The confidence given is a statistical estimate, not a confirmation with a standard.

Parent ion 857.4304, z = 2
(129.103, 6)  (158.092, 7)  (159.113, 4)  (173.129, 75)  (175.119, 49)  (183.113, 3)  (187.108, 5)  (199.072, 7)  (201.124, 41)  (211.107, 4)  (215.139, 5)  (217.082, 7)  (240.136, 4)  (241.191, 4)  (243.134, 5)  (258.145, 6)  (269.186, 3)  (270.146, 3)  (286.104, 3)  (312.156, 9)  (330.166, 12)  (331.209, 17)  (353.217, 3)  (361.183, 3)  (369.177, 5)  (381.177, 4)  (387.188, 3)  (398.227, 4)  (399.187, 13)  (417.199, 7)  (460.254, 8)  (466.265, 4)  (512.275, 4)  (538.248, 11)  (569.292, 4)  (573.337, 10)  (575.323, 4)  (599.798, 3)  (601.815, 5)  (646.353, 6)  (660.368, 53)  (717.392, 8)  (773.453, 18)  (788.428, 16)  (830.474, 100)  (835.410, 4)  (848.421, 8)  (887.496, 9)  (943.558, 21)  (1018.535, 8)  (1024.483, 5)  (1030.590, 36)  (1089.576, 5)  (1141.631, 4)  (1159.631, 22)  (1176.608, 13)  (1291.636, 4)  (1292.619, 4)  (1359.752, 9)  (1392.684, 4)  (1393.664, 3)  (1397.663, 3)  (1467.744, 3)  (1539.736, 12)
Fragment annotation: no ion series assigned
ID: unidentified

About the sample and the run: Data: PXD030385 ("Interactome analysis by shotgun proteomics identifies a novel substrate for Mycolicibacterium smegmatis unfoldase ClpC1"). The material is from Mycolicibacterium smegmatis MC2 155. Digestion of the proteins employed trypsin. Source instrument: Q Exactive.